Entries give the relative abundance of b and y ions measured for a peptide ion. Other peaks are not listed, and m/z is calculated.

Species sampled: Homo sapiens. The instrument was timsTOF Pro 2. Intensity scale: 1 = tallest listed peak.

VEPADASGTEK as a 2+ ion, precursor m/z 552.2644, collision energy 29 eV
[229.118,0.067] [b(2)],
[276.155,0.018] [y(2)],
[326.171,0.004] [b(3)],
[377.203,0.018] [y(3)],
[397.208,0.032] [b(4)],
[434.225,0.065] [y(4)],
[512.235,0.026] [b(5)],
[521.257,0.049] [y(5)],
[583.272,0.008] [b(6)],
[592.294,0.094] [y(6)],
[670.304,0.015] [b(7)],
[707.321,0.213] [y(7)],
[778.358,0.412] [y(8)],
[828.373,0.004] [b(9)],
[875.411,1.000] [y(9)],
[957.416,0.008] [b(10)],
[1004.453,0.047] [y(10)]

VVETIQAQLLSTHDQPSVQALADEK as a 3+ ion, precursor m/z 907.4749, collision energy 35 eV
[276.155,0.223] [y(2)],
[429.234,0.214] [b(4)],
[529.280,0.464] [y(10)^2+],
[542.318,0.589] [b(5)],
[646.341,0.473] [y(6)],
[670.377,0.714] [b(6)],
[741.414,0.500] [b(7)],
[768.407,0.544] [b(14)^2+],
[769.876,0.411] [y(14)^2+],
[774.399,0.205] [y(7)],
[813.392,0.581] [y(15)^2+],
[832.436,0.562] [b(15)^2+],
[869.934,0.714] [y(16)^2+],
[873.468,0.196] [y(8)],
[926.476,0.455] [y(17)^2+],
[960.500,0.482] [y(9)],
[974.013,1.000] [b(18)^2+],
[982.557,0.455] [b(9)],
[990.505,0.562] [y(18)^2+],
[1026.024,0.982] [y(19)^2+],
[1057.552,0.706] [y(10)],
[1090.053,0.625] [y(20)^2+],
[1095.641,0.509] [b(10)],
[1146.595,0.393] [y(21)^2+],
[1197.119,0.473] [y(22)^2+],
[1261.640,0.286] [y(23)^2+]

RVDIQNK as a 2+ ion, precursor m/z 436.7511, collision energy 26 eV
[256.177,0.342] [b(2)],
[261.156,0.209] [y(2)],
[371.204,0.964] [b(3)],
[389.214,0.320] [y(3)],
[484.288,0.871] [b(4)],
[502.298,0.284] [y(4)],
[612.346,0.400] [b(5)],
[617.325,0.049] [y(5)],
[716.394,0.129] [y(6)],
[726.389,1.000] [b(6)]

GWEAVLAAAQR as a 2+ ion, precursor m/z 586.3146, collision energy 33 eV
[244.108,0.283] [b(2)],
[373.151,0.402] [b(3)],
[374.215,0.127] [y(3)],
[444.188,0.191] [b(4)],
[445.252,0.542] [y(4)],
[516.289,0.744] [y(5)],
[543.256,0.299] [b(5)],
[629.373,0.741] [y(6)],
[656.340,0.248] [b(6)],
[727.377,0.065] [b(7)],
[728.441,0.623] [y(7)],
[798.414,0.199] [b(8)],
[799.478,1.000] [y(8)],
[869.452,0.205] [b(9)],
[928.521,0.520] [y(9)]

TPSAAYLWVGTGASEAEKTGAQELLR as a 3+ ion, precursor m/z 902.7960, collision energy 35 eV
[286.140,0.676] [b(3)],
[357.177,0.695] [b(4)],
[444.251,1.000] [y(8)^2+],
[530.330,0.238] [y(4)],
[591.277,0.190] [b(6)],
[704.361,0.524] [b(7)],
[729.425,0.600] [y(6)],
[780.405,0.562] [y(15)^2+],
[786.447,0.400] [y(7)],
[830.929,0.619] [y(16)^2+],
[859.439,0.686] [y(17)^2+],
[887.495,0.371] [y(8)],
[890.441,0.467] [b(8)],
[908.974,0.457] [y(18)^2+],
[960.971,0.667] [b(19)^2+],
[989.509,0.229] [b(9)],
[1002.013,0.457] [y(19)^2+],
[1015.589,0.486] [y(9)],
[1046.531,0.219] [b(10)],
[1058.555,0.781] [y(20)^2+],
[1089.029,0.724] [b(22)^2+],
[1140.087,0.743] [y(21)^2+],
[1144.632,0.200] [y(10)],
[1175.605,0.705] [y(22)^2+],
[1303.167,0.400] [y(25)^2+]

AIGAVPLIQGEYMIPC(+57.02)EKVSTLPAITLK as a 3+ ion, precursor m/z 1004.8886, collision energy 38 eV
[313.187,1.000] [b(4)],
[361.245,0.646] [y(3)],
[412.255,0.915] [b(5)],
[585.876,0.281] [y(11)^2+],
[622.392,0.976] [b(7)],
[642.419,0.439] [y(6)],
[735.476,0.720] [b(8)],
[778.939,0.646] [y(14)^2+],
[982.533,0.805] [y(17)^2+],
[1139.595,0.549] [y(20)^2+],
[1196.137,0.402] [y(21)^2+],
[1299.788,0.512] [y(12)],
[1301.205,0.780] [y(23)^2+],
[1553.840,0.598] [b(15)]

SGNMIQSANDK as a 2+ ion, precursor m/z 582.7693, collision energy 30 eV
[259.104,0.833] [b(3)],
[376.183,0.394] [y(3)],
[390.144,0.355] [b(4)],
[447.220,0.177] [y(4)],
[534.252,0.345] [y(5)],
[631.287,0.241] [b(6)],
[662.310,0.517] [y(6)],
[718.319,0.241] [b(7)],
[775.394,1.000] [y(7)],
[789.356,0.305] [b(8)],
[906.435,0.315] [y(8)],
[1018.426,0.113] [b(10)],
[1020.478,0.222] [y(9)]

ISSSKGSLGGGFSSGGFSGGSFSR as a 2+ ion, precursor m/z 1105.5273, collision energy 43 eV
[503.282,0.318] [b(5)],
[874.463,0.379] [b(10)],
[901.416,0.742] [y(9)],
[958.438,1.000] [y(10)],
[1078.553,0.409] [b(12)],
[1600.760,0.364] [b(18)]

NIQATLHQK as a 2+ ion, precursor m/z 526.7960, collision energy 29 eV
[275.171,0.506] [y(2)],
[356.193,0.349] [b(3)],
[412.230,0.270] [y(3)],
[525.314,0.506] [y(4)],
[528.278,0.421] [b(5)],
[626.362,0.368] [y(5)],
[697.399,0.658] [y(6)],
[825.458,1.000] [y(7)],
[906.479,0.368] [b(8)]

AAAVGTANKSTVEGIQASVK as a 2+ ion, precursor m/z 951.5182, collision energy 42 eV
[214.119,0.870] [b(3)],
[404.250,0.522] [y(4)],
[532.309,0.971] [y(5)],
[702.414,1.000] [y(7)],
[784.431,0.174] [b(9)],
[831.457,0.478] [y(8)],
[972.511,0.739] [b(11)],
[1118.605,0.362] [y(11)],
[1360.743,0.145] [y(13)],
[1569.823,0.797] [b(17)]

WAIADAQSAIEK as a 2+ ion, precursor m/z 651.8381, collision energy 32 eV
[258.124,0.380] [b(2)],
[371.208,0.461] [b(3)],
[389.239,0.289] [y(3)],
[442.245,0.303] [b(4)],
[460.277,0.188] [y(4)],
[547.309,0.216] [y(5)],
[557.272,0.380] [b(5)],
[628.309,0.125] [b(6)],
[675.367,0.606] [y(6)],
[746.404,0.173] [y(7)],
[756.367,0.308] [b(7)],
[843.400,0.428] [b(8)],
[861.431,0.904] [y(8)],
[914.437,0.149] [b(9)],
[932.468,1.000] [y(9)],
[1027.521,0.106] [b(10)],
[1045.552,0.577] [y(10)],
[1116.589,0.317] [y(11)],
[1156.563,0.192] [b(11)]